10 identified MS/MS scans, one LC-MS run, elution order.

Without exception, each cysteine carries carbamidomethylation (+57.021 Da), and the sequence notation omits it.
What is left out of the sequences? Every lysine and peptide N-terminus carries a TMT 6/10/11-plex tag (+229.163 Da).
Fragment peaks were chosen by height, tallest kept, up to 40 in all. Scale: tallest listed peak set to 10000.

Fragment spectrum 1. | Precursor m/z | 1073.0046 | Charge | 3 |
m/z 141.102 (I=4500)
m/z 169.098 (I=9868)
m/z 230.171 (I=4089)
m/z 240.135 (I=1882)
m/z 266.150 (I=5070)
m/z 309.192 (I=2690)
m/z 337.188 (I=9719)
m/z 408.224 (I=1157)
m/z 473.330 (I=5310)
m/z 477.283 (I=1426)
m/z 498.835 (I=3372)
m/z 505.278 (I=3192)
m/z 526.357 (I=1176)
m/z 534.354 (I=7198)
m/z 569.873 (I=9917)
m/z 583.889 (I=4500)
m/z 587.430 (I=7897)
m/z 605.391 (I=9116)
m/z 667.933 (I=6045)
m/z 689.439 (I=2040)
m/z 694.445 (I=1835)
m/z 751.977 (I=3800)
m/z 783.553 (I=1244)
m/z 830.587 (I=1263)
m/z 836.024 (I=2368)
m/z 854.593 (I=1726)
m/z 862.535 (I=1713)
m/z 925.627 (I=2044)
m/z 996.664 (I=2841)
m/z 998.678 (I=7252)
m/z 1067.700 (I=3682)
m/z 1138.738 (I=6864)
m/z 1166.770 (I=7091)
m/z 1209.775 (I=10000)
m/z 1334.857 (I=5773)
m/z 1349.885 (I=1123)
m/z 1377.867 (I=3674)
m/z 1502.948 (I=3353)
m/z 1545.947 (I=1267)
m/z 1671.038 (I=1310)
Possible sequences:
#1 KPVAAAAAAPAPAPAPAPAPAPAKPK at M+1 - 99%
Elemental formula: C139[13C]16H255N33[15N]4O35
Calculated monoisotopic mass: 3214.9729 Da
Source protein: Myosin light chain 1/3, skeletal muscle isoform (MYL1, P05976)
Observed mass: 3215.992 Da (M+1 peak)
Fragment assignments:
mz,ion
141.102,int AP-CO
169.098,int AP
230.171,cleaved tag
240.135,int AAP
266.150,int PAP
337.188,int APAP
473.330,y(2)+
498.835,b(6)++
505.278,int PAPAPA
526.357,int PAK
534.354,b(7)++
569.873,b(8)++
583.889,y(7)++
587.430,b(1)+
605.391,b(9)++
667.933,y(9)++
689.439,b(11)++
694.445,int PAPAK
751.977,y(11)++
783.553,b(3)+
830.587,y(3)+
836.024,y(13)++
854.593,b(4)+
925.627,b(5)+
996.664,b(6)+
998.678,y(5)+
1067.700,b(7)+
1138.738,b(8)+
1166.770,y(7)+
1209.775,b(9)+
1334.857,y(9)+
1377.867,b(11)+
1502.948,y(11)+
1545.947,b(13)+
1671.038,y(13)+

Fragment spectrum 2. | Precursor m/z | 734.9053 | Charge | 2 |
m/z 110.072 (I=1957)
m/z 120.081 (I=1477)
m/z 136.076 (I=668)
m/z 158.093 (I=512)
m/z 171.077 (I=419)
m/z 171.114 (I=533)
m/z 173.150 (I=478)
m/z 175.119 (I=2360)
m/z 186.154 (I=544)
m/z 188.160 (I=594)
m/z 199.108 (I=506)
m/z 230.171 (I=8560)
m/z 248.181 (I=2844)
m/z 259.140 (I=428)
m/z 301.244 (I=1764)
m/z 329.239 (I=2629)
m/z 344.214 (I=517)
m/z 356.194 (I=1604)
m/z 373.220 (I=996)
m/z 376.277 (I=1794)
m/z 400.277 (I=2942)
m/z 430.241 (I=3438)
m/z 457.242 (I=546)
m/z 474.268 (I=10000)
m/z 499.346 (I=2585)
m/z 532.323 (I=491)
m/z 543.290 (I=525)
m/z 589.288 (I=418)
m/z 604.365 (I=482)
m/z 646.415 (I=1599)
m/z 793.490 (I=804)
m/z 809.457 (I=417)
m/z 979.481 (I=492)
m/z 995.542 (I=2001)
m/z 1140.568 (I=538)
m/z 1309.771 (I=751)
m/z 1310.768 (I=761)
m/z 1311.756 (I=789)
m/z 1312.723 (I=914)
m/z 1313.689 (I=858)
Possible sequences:
#1 VAVFFSN[+0.9840]TPTR - 99%
Elemental formula: C65[13C]4H106N15[15N]O19
Calculated monoisotopic mass: 1467.7925 Da
Precursor error: +2.4 ppm
Source protein: Collagen alpha-3(VI) chain (COL6A3, P12111)
Observed mass: 1467.796 Da
Fragment assignments:
mz,ion
120.081,Imm-F
158.093,y(1)-NH3+
171.114,int AV
175.119,y(1)+
199.108,int TP
230.171,cleaved tag
259.140,y(2)-NH3+
301.244,a(1)+
329.239,b(1)+
356.194,y(3)-NH3+
373.220,y(3)+
400.277,b(2)+
457.242,y(4)-NH3+
474.268,y(4)+
499.346,b(3)+
646.415,b(4)+
793.490,b(5)+
995.542,b(7)+
1140.568,y(10)+

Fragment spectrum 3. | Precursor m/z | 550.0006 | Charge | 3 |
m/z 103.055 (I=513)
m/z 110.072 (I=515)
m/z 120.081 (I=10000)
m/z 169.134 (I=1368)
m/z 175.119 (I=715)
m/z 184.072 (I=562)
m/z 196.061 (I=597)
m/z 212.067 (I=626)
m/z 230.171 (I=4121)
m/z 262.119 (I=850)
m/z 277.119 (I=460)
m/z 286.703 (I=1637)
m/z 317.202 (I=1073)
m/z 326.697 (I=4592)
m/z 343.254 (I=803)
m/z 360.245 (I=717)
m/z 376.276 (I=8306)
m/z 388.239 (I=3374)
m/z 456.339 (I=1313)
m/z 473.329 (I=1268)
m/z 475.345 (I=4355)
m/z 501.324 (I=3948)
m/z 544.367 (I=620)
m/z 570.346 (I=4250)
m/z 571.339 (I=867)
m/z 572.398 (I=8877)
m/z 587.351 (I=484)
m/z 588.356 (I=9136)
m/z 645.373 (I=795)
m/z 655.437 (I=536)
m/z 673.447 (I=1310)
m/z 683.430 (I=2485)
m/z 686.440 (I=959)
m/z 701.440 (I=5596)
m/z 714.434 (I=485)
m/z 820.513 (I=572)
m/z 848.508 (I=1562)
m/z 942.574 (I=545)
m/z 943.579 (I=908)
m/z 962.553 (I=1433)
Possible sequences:
#1 SAISLFNNPVK - 99%
Elemental formula: C70[13C]8H128N16[15N]2O20
Calculated monoisotopic mass: 1646.9761 Da
Precursor error: +2.3 ppm
Source protein: Asporin (ASPN, Q9BXN1)
Observed mass: 1646.980 Da
Fragment assignments:
mz,ion
120.081,Imm-F
230.171,cleaved tag
262.119,int FN
286.703,y(3)++
317.202,b(1)+
360.245,a(2)+
376.276,y(1)+
388.239,b(2)+
473.329,a(3)+
475.345,y(2)+
501.324,b(3)+
570.346,b(4)-H2O+
572.398,y(3)+
588.356,b(4)+
673.447,a(5)+
683.430,b(5)-H2O+
686.440,y(4)+
701.440,b(5)+
820.513,a(6)+
848.508,b(6)+
962.553,b(7)+

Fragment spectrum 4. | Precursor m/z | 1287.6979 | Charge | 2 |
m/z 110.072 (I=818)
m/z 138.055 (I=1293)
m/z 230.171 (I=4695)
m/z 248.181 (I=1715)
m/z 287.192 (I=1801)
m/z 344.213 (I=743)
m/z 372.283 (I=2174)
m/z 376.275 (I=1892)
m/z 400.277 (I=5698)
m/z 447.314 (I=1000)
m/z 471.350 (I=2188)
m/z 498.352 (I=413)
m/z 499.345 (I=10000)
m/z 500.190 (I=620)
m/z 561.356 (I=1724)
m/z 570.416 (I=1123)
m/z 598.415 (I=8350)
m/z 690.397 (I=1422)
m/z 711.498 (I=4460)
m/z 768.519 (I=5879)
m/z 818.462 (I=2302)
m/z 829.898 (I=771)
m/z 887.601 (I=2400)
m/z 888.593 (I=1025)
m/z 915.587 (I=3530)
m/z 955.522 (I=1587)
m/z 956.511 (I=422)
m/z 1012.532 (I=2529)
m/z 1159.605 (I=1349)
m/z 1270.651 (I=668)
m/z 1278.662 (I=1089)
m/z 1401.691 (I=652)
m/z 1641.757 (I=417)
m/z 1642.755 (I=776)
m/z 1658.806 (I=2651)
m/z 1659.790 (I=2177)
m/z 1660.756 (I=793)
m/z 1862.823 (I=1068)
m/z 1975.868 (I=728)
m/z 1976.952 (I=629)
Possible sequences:
#1 GLVVLGFPCNQFGHQENAK at M+1 - 99%
Elemental formula: C110[13C]8H183N29[15N]2O31S
Calculated monoisotopic mass: 2572.3626 Da
Source protein: Glutathione peroxidase 1 (GPX1, P07203)
Observed mass: 2573.381 Da (M+1 peak)
Fragment assignments:
mz,ion
110.072,Imm-H
230.171,cleaved tag
287.192,b(1)+
372.283,a(2)+
376.275,y(1)+
400.277,b(2)+
447.314,y(2)+
471.350,a(3)+
499.345,b(3)+
500.190,int PCNQ
561.356,y(3)+
570.416,a(4)+
598.415,b(4)+
690.397,y(4)+
711.498,b(5)+
768.519,b(6)+
818.462,y(5)+
829.898,y(12)++
915.587,b(7)+
955.522,y(6)+
1012.532,y(7)+
1159.605,y(8)+
1270.651,y(9)-NH3+
1641.757,y(12)-NH3+
1642.755,y(12)-NH3+ M+1
1658.806,y(12)+

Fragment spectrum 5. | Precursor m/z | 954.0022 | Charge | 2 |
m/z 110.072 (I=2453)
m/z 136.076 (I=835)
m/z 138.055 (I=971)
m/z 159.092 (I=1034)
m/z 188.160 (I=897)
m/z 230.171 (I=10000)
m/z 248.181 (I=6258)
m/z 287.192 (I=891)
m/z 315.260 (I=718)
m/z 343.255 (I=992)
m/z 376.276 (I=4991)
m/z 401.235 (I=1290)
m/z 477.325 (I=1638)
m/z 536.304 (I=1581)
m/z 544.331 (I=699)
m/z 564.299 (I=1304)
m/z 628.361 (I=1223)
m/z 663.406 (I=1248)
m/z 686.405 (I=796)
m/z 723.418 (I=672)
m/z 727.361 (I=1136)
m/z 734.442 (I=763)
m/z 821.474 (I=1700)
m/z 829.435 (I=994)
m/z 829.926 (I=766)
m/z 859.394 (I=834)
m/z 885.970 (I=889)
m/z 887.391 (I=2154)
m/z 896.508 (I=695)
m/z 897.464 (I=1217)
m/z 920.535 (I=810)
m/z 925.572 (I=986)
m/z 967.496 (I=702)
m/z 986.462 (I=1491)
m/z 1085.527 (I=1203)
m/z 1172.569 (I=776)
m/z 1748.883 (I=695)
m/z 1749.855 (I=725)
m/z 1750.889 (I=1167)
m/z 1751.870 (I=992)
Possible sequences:
#1 GNYYCVVSAWTK at M+1 - 99%
Elemental formula: C82[13C]8H134N18[15N]2O23S
Calculated monoisotopic mass: 1904.9861 Da
Source protein: Prostaglandin F2 receptor negative regulator (PTGFRN, Q9P2B2)
Observed mass: 1905.990 Da (M+1 peak)
Fragment assignments:
mz,ion
136.076,Imm-Y
159.092,Imm-W
230.171,cleaved tag
287.192,b(1)+
376.276,y(1)+
401.235,b(2)+
477.325,y(2)+
536.304,a(3)+
564.299,b(3)+
663.406,y(3)+
727.361,b(4)+
734.442,y(4)+
821.474,y(5)+
859.394,a(5)+
887.391,b(5)+
920.535,y(6)+
986.462,b(6)+
1085.527,b(7)+
1172.569,b(8)+

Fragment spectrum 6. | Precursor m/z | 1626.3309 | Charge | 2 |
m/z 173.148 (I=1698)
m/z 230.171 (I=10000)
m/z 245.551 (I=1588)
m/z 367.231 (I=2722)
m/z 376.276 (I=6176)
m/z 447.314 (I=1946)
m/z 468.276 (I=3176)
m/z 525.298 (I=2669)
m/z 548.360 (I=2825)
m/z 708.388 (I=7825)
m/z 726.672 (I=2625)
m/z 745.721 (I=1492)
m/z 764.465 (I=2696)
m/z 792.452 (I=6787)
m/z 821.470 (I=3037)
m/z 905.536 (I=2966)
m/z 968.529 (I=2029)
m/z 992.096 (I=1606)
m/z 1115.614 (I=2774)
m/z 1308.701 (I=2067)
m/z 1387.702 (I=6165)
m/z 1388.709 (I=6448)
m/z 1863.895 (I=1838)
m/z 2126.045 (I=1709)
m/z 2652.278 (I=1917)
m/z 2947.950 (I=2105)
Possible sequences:
#1 HTGPGILSMANAGPNTN[+0.9840]GSQFFICTAK at M+1 - 90%
Elemental formula: C136[13C]8H226N36[15N]2O43S2
Calculated monoisotopic mass: 3249.6316 Da
Source protein: Peptidyl-prolyl cis-trans isomerase A (PPIA, P62937)
Observed mass: 3250.647 Da (M+1 peak)
Fragment assignments:
mz,ion
230.171,cleaved tag
367.231,b(1)+
376.276,y(1)+
447.314,y(2)+
468.276,b(2)+
525.298,b(3)+
548.360,y(3)+
708.388,y(4)+
764.465,a(6)+
792.452,b(6)+
821.470,y(5)+
905.536,b(7)+
968.529,y(6)+
1115.614,y(7)+
1308.701,b(11)+
1387.702,y(10)+
1388.709,y(10)+ M+1
1863.895,b(17)+

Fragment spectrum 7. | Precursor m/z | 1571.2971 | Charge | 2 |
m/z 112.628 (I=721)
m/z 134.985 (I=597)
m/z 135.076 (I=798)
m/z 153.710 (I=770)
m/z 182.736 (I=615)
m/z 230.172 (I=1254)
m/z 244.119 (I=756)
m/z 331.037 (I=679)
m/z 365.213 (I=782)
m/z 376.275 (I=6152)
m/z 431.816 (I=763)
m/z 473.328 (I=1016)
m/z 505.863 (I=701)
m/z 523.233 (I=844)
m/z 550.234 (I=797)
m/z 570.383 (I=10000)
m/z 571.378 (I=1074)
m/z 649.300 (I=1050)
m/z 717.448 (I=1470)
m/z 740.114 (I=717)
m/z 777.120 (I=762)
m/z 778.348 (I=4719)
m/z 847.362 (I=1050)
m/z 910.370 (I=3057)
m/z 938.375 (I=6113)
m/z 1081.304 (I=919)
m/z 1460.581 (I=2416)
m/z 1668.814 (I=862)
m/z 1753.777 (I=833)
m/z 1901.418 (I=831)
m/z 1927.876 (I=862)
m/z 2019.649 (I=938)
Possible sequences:
#1 CCVECPPCPAPPVAGPSVFLFPPK - 90%
Elemental formula: C137[13C]8H223N31[15N]2O36S4
Calculated monoisotopic mass: 3140.5725 Da
Precursor error: +2.3 ppm
Source protein: Immunoglobulin heavy constant gamma 2 (IGHG2, P01859)
Observed mass: 3140.580 Da
Fragment assignments:
mz,ion
230.172,cleaved tag
376.275,y(1)+
473.328,y(2)+
523.233,int PPCPA
550.234,b(2)+
570.383,y(3)+
649.300,b(3)+
717.448,y(4)+
778.348,b(4)+
938.375,b(5)+
1460.581,b(10)+
1753.777,b(13)+

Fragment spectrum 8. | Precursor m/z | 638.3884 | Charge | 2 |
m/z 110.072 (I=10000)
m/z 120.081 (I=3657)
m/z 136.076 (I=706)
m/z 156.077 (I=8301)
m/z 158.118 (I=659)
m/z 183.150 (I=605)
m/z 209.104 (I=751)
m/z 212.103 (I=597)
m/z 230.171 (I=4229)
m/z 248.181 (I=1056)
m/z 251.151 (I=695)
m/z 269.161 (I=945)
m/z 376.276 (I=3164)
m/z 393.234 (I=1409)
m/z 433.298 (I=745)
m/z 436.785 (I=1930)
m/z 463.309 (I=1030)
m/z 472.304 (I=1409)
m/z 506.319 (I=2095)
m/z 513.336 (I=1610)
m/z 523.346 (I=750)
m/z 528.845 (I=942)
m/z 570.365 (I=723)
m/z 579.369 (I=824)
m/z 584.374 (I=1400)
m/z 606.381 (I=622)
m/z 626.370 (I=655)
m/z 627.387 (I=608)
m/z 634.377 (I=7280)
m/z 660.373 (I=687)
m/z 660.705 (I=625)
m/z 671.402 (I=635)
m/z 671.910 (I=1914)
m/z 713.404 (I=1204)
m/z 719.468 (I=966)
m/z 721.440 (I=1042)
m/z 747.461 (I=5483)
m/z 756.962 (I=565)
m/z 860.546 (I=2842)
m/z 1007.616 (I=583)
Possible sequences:
#1 YLQIIFLH - 99%
Elemental formula: C61[13C]4H99N12[15N]O13
Calculated monoisotopic mass: 1274.7590 Da
Precursor error: +2.6 ppm
Source protein: Asporin (ASPN, Q9BXN1)
Observed mass: 1274.762 Da
Fragment assignments:
mz,ion
110.072,Imm-H
120.081,Imm-F
136.076,Imm-Y
156.077,y(1)+
230.171,cleaved tag
251.151,y(2)-H2O+
269.161,y(2)+
393.234,b(1)+
506.319,b(2)+
606.381,a(3)+
634.377,b(3)+
719.468,a(4)+
747.461,b(4)+
860.546,b(5)+
1007.616,b(6)+

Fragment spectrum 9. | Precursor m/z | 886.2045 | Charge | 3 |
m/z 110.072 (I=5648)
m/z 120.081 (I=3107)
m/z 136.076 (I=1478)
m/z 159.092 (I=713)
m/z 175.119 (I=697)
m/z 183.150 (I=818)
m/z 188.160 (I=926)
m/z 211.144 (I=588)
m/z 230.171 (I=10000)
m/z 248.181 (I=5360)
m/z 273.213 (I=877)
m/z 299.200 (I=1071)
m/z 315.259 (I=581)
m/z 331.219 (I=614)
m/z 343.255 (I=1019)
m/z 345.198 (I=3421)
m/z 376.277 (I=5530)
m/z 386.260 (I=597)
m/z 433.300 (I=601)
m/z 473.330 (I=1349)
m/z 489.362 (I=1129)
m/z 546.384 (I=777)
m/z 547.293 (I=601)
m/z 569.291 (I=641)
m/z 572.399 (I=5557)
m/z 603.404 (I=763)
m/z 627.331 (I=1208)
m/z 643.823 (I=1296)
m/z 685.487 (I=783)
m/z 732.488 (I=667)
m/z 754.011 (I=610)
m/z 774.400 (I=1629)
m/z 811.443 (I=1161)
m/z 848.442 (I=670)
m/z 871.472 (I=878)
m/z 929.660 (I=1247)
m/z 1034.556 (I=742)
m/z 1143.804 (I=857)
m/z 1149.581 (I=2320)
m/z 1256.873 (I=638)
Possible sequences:
#1 DPNAFLFDHLLTLKPVK at M+1 - 99%
Elemental formula: C118[13C]12H206N25[15N]3O30
Calculated monoisotopic mass: 2654.5768 Da
Source protein: Eukaryotic translation initiation factor 3 subunit M (EIF3M, Q7L2H7)
Observed mass: 2655.592 Da (M+1 peak)
Fragment assignments:
mz,ion
110.072,Imm-H
120.081,Imm-F
230.171,cleaved tag
345.198,b(1)+
376.277,y(1)+
572.399,y(3)+
627.331,b(4)+
643.823,b(9)++
685.487,y(8)++
754.011,y(9)++
774.400,b(5)+
929.660,y(4)+
1034.556,b(7)+
1149.581,b(8)+
1256.873,y(7)+

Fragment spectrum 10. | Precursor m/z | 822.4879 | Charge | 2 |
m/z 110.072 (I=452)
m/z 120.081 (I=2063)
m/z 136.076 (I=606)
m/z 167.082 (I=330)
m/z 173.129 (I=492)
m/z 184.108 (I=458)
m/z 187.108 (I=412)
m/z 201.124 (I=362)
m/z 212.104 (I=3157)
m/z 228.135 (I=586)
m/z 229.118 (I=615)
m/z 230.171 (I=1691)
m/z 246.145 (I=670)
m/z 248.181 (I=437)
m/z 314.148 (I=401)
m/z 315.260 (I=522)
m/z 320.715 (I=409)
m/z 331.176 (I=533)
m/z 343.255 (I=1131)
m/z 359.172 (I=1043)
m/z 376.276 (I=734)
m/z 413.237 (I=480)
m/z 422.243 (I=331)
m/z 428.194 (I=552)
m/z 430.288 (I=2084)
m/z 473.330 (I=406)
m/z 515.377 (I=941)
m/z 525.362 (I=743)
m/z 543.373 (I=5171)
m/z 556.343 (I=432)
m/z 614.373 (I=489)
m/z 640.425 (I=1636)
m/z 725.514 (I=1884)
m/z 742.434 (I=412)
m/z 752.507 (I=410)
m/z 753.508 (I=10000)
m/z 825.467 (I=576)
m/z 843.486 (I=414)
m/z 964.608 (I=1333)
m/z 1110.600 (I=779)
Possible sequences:
#1 ISLPLPNFSSLNL - 99%
Elemental formula: C74[13C]4H127N16[15N]O21
Calculated monoisotopic mass: 1642.9497 Da
Precursor error: +7.0 ppm
Source protein: Vimentin (VIM, P08670)
Observed mass: 1642.961 Da
Fragment assignments:
mz,ion
120.081,Imm-F
173.129,int SL-CO
184.108,int PN-CO
201.124,int SL
212.104,int PN
228.135,y(2)-H2O+
229.118,y(2)-NH3+
230.171,cleaved tag
246.145,y(2)+
315.260,a(1)+
343.255,b(1)+
359.172,int PNF
422.243,int PLPN
430.288,b(2)+
515.377,a(3)+
525.362,b(3)-H2O+
543.373,b(3)+
640.425,b(4)+
725.514,a(5)+
753.508,b(5)+
964.608,b(7)+

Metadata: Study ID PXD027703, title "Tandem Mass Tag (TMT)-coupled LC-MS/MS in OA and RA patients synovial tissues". Species sampled: Homo sapiens. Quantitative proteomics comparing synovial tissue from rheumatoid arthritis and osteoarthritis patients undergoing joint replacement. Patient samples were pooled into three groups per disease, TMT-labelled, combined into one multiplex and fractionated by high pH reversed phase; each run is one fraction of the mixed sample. Synovial tissue lysed in SDT buffer (SDS, Tris, DTT), trypsin digestion, TMT labelling, high pH reversed-phase fractionation into fractions, LC-MS/MS on Q Exactive. The sample: run type: fraction series; material: synovial tissue; mixed groups: rheumatoid arthritis pools and osteoarthritis pools; extract: high pH reversed-phase peptide fraction. Proteolytic enzyme: trypsin. Instrument: Q Exactive; fragmentation: HCD.